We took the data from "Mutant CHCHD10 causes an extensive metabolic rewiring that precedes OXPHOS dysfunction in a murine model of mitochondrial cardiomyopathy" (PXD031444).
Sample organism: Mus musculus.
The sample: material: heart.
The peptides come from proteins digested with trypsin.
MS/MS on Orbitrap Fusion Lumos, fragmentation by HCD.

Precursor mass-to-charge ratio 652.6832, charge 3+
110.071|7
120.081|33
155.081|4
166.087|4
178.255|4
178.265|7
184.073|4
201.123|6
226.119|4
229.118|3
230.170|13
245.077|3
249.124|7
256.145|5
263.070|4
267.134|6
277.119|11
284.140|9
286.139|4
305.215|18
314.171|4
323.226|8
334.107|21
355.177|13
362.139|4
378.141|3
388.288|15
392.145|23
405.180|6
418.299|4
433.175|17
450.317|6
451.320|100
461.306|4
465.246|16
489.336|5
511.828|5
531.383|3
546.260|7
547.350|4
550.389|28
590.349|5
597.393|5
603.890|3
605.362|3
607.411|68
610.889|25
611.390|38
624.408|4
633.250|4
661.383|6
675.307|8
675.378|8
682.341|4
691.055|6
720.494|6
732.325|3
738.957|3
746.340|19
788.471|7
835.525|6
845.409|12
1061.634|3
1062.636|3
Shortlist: {"ADM[+15.9949]VIEAVFEDLGVK[+304.2071]": "99%"}
Mods: oxidation on M3 and a TMTpro tag on K15
Formula: C81[13C]7H143N17[15N]2O28S
Theoretical neutral mass: 1955.0246 Da
Precursor mass error: +1.6 ppm
Backbone bonds with an ion: 11 of 14
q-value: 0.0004
Protein: Trifunctional enzyme subunit alpha, mitochondrial (Hadha, Q8BMS1)
Position in protein: 441-455
Taxon: Mus musculus
Precursor neutral mass: 1955.028 Da
Residues the ladder does not order: A1-M3, F9-E10
Matched peaks: y1 at 451.32, y3 at 607.41, Imm-F at 120.08, y2 at 550.39, int(FED) at 392.15, b3 at 334.11, b7 at 746.34, cleaved tag at 305.22, b4 at 433.18, b8 at 845.41, int(FE) at 277.12, b6 at 675.31, int(FE-CO) at 249.12, b5 at 546.26, y5 at 835.53, a4 at 405.18, y4 at 720.49, int(DL-CO) at 201.12, int(DM[+15.9949]V) at 362.14, int(DLG) at 286.14, int(IEA) at 314.17, int(DM[+15.9949]) at 263.07, b7-CH4SO at 682.34, int(DL) at 229.12, int(ED) at 245.08